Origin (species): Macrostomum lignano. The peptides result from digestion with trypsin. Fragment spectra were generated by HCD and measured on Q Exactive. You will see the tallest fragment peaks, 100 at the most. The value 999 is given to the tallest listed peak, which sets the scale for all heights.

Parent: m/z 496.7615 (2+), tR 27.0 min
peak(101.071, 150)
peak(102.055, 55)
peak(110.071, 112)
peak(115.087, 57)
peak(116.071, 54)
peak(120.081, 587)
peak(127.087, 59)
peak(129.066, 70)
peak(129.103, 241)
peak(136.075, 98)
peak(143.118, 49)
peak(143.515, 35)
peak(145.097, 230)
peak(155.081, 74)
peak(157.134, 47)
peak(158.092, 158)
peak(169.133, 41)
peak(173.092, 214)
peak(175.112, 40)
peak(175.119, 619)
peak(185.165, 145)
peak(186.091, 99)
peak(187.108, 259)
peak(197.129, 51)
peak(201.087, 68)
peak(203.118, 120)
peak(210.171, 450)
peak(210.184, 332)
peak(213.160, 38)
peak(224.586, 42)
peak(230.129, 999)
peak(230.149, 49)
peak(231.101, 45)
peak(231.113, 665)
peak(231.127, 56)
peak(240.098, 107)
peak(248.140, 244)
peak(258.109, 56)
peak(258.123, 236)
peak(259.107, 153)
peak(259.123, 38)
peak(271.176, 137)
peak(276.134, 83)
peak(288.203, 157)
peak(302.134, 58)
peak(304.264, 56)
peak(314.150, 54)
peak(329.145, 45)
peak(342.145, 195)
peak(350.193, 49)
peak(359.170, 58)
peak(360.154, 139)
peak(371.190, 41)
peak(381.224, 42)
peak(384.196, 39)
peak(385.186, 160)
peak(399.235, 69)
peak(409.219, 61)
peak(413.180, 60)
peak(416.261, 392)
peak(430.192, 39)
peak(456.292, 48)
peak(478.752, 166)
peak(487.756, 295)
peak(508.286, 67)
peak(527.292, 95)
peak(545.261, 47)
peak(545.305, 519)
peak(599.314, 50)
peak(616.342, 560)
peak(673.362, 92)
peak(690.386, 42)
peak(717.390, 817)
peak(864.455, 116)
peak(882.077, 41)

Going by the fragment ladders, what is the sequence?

Taking the precursor at m/z 496.7615 with its charge of 2+, we get a neutral mass of 991.508 Da.

The y ladder begins at 19.018 (water plus a proton) and is read from the C-terminus:
y1 175.119: +156.101 = R
y2 288.203: +113.084 = L/I
y3 416.261: +128.058 = Q
y4 545.305: +129.044 = E
y5 616.342: +71.037 = A
y6 717.390: +101.048 = T
y7 864.455: +147.065 = F
From the final y ion to the full peptide (MH+): 128.06 = Q

Answer: the peptide is QFTAEQLR, with calculated mass 991.509 Da. The masses do not tell L from I, so that choice is not read from the ladders.

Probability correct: 0.99
Fragment ions:
- y1, 175.119
- y2, 288.203
- y3, 416.261
- y4, 545.305
- y5, 616.342
- y6, 717.390
- y7, 864.455
- b2, 276.134
- y1-NH3, 158.092
- y2-NH3, 271.176
- y3-NH3, 399.235
- y4-H2O, 527.292
- y5-NH3, 599.314
- y6-H2O(2+), 350.193
- b2-H2O, 258.123
- b2-NH3, 259.107
- b3-H2O, 359.170
- b3-NH3, 360.154
- a1, 101.071
- a2, 248.140
- prec-H2O(2+), 487.756
- TA-CO internal, 145.097
- TA-H2O internal, 155.081
- TA internal, 173.092
- AE internal, 201.087
- EQ-H2O internal, 240.098
- EQ internal, 258.109
- TAE internal, 302.134
- AEQ internal, 329.145
- EQL internal, 371.190
- TAEQ internal, 430.192
- immonium E, 102.055
- immonium F, 120.081